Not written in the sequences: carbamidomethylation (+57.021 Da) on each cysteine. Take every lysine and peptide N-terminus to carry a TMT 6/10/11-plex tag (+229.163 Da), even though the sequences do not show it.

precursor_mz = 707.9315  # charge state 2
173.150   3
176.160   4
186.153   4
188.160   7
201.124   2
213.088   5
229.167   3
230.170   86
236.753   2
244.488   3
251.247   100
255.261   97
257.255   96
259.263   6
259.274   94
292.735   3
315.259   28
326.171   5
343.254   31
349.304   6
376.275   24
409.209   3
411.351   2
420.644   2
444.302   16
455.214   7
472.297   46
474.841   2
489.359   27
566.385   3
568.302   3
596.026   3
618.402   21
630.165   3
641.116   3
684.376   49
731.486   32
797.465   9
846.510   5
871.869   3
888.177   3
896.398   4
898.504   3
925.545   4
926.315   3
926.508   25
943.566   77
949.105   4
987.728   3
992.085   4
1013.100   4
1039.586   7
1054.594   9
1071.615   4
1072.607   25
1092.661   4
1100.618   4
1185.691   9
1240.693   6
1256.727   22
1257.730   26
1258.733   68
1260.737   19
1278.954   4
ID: LEPDIELK
Certainty: 99%
Chemical formula: C59[13C]8H113N11[15N]2O19 | Theoretical neutral mass: 1413.8485 Da | Matched intensity: 45% | Cleavages seen: 7 of 7 | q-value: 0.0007 | Protein match: Vesicle-associated membrane protein-associated protein A (MGAL_10B083913, A0A8B6H3D0) | Position in protein: 8-15
Annotated peaks:
230.170	whole tag
315.259	a1
326.171	internal PDI
343.254	b1
376.275	y1
444.302	a2
455.214	internal EPDI
472.297	b2
489.359	y2
618.402	y3
684.376	b4
731.486	y4
797.465	b5
846.510	y5
898.504	a6
926.508	b6
943.566	y6
1039.586	b7
1054.594	y7-18
1072.607	y7

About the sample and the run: The sample derives from Mytilus galloprovincialis. Sample conditions: run type: fraction series; material: gills; mixed conditions: control, solvent control (acetone) and TDCPP 10 µg/L at 7 and 28 days; extract: high pH reversed-phase peptide fraction; fraction: fraction 3. Protein digestion was performed with trypsin. Note that the instrument was LTQ Orbitrap Elite.